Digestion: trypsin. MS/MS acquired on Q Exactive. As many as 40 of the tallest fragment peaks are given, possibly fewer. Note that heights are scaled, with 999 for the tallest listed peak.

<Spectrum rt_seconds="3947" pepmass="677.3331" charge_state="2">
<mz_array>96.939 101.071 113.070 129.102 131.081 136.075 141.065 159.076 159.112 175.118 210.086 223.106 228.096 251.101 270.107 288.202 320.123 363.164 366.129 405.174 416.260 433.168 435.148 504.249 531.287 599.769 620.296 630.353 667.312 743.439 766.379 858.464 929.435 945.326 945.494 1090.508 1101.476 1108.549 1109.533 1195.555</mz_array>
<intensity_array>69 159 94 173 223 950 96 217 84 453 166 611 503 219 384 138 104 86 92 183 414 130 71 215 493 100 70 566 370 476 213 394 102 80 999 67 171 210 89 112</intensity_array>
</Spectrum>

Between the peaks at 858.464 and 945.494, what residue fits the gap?
The difference is 87.030, which corresponds to serine (S), residue mass 87.032.

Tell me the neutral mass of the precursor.
It is 1352.652 Da, since (m/z − 1.00728) × 2 gives that value.

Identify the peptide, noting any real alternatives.
  ASSYSDLVDQLR - high, 99%

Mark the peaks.
175.118 y1 +R, 288.202 y2 +L, 416.260 y3 +Q, 531.287 y4 +D, 630.353 y5 +V, 743.439 y6 +L, 858.464 y7 +D, 945.494 y8 +S, 1108.549 y9 +Y, 159.076 b2 +AS, 141.065 b2-18, 228.096 b3-18, 131.081 a2, 223.106 int SY-28, 251.101 int SY, 366.129 int YSD, 101.071 imm Q, 136.075 imm Y

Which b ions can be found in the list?
b2.